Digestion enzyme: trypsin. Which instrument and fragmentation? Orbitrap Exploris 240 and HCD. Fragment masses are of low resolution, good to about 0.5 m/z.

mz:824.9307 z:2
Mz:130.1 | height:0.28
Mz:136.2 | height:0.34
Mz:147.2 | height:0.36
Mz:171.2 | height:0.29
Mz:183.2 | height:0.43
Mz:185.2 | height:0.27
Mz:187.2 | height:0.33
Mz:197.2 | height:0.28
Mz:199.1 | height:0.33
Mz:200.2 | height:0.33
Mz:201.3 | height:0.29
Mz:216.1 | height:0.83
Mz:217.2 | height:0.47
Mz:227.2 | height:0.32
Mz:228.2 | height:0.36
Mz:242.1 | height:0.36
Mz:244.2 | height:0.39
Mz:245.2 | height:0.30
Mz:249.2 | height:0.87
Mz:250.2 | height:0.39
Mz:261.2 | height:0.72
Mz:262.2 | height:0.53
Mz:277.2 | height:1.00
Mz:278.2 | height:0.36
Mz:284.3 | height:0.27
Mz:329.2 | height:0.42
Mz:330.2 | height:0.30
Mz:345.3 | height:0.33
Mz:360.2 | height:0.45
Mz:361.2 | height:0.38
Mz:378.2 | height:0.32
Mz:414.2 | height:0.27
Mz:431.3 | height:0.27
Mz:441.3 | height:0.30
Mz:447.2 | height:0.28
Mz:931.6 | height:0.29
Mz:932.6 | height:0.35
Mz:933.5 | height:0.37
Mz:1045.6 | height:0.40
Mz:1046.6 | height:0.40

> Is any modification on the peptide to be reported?
No reportable modification.

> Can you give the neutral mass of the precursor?
Result 1647.847 Da; calc: (m/z − 1.00728) × 2.

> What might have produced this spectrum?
{"FETNIISAVENAVNK": 0.99}

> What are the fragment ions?
m/z 130.1: y1-NH3
m/z 147.2: y1
m/z 249.2: a2
m/z 261.2: y2
m/z 277.2: b2
m/z 360.2: y3
m/z 378.2: b3
m/z 431.3: y4
m/z 931.6: y9

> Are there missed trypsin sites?
None present.

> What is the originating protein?
Hydroxysteroid dehydrogenase-like protein 2 (552717, A0A7M7RBB3), residues 76 to 90; number of other genes with the same peptide: 1.

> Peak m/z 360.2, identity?
The peak at m/z 360.2 is assigned to y3, which represents the last 3 residues (VNK), charge 1+.